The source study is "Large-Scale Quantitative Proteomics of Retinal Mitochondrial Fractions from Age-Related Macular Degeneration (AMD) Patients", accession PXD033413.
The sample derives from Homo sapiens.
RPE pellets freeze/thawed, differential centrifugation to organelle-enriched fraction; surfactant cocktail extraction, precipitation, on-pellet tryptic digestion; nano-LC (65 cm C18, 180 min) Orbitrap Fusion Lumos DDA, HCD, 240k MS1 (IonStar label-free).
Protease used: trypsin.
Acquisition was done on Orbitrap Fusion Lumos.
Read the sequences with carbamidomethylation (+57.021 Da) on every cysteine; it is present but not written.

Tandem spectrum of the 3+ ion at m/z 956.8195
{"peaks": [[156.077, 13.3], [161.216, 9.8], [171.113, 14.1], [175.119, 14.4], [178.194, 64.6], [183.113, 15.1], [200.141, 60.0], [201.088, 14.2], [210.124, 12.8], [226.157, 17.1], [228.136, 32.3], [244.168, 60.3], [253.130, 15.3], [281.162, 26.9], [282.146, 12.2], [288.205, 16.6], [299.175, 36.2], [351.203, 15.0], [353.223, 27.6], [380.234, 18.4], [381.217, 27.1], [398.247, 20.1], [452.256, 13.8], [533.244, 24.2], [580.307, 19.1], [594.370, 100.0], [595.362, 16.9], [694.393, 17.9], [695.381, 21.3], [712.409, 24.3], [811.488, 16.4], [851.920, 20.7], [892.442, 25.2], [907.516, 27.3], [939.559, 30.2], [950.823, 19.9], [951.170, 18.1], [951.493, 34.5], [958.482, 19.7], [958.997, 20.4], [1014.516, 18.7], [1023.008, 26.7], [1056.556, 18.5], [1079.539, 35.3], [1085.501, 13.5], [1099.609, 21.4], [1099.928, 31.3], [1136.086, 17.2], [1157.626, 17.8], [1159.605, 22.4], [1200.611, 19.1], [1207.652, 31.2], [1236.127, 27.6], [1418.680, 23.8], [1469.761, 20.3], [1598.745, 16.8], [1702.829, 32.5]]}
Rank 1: QVAVAELLENVGQVNEH(ox)DGGAQPGPVPK [less likely]
Marked peaks: {"200.141": "a2", "201.088": "internal AE", "210.124": "b2-18", "226.157": "y2-18", "228.136": "b2", "244.168": "y2", "281.162": "b3-18", "282.146": "b3-17", "299.175": "b3", "380.234": "b4-18", "381.217": "b4-17", "398.247": "b4", "452.256": "b5-17", "580.307": "b6-18", "594.370": "y6", "694.393": "b7-17", "851.920": "y17^2", "892.442": "y18-18^2", "907.516": "y10", "950.823": "parent-18^3", "951.170": "parent-17^3", "958.482": "y19^2", "1023.008": "y20^2", "1079.539": "y21^2", "1136.086": "y22^2", "1200.611": "y23^2", "1236.127": "y24^2", "1418.680": "y14", "1702.829": "y17"}